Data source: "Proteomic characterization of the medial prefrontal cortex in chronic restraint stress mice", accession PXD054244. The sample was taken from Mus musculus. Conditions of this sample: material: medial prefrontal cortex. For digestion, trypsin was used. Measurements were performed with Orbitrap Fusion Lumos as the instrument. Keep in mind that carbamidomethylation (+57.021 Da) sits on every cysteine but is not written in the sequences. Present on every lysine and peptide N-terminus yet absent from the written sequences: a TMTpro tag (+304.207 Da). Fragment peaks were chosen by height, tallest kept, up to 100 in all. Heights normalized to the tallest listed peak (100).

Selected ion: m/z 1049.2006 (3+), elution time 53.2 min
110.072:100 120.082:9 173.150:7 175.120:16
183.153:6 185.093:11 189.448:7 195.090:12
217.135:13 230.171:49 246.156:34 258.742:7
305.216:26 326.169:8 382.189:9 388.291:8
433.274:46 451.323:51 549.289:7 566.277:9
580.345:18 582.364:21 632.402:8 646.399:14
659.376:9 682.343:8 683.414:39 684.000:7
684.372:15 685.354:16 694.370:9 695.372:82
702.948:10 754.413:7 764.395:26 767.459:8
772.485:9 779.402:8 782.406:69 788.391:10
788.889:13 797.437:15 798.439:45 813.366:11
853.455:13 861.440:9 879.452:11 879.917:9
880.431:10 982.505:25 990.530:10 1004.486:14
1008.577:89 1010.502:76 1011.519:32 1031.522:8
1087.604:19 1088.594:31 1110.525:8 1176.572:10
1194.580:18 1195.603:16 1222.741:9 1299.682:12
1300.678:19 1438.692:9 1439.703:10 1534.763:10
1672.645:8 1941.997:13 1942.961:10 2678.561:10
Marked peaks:
m/z 110.072: immonium H
m/z 120.082: immonium F
m/z 185.093: int SP
m/z 195.090: int HG
m/z 305.216: tag ion
m/z 382.189: int PFH
m/z 433.274: b1
m/z 451.323: y1
m/z 566.277: int PSPFH
m/z 580.345: b2
m/z 582.364: y2
m/z 683.414: y3
m/z 695.372: b3
m/z 754.413: a4
m/z 764.395: b4-H2O
m/z 782.406: b4
m/z 788.391: b11 2+
m/z 788.889: b11 2+ isotope
m/z 798.439: y4
m/z 861.440: b5-H2O
m/z 879.452: b5
m/z 879.917: b14-H2O 2+
m/z 982.505: a6
m/z 1008.577: y6
m/z 1010.502: b6
m/z 1011.519: y16-NH3 2+
m/z 1176.572: b8-H2O
m/z 1194.580: b8
m/z 1438.692: b10
m/z 1439.703: b10 isotope
Candidate sequences:
  QFDSPMPSPFHGGSFTLPLDTMK: fairly high, 90%
Elemental formula: C131[13C]14H219N29[15N]4O40S2
Calculated monoisotopic mass: 3144.5910 Da
Precursor error: -3.5 ppm
Share of listed intensity explained: 63%
Bond coverage: 14 of 22
Protein: Microtubule-associated protein 2 (Map2, P20357)
Residues: 306-328
Taxon: Mus musculus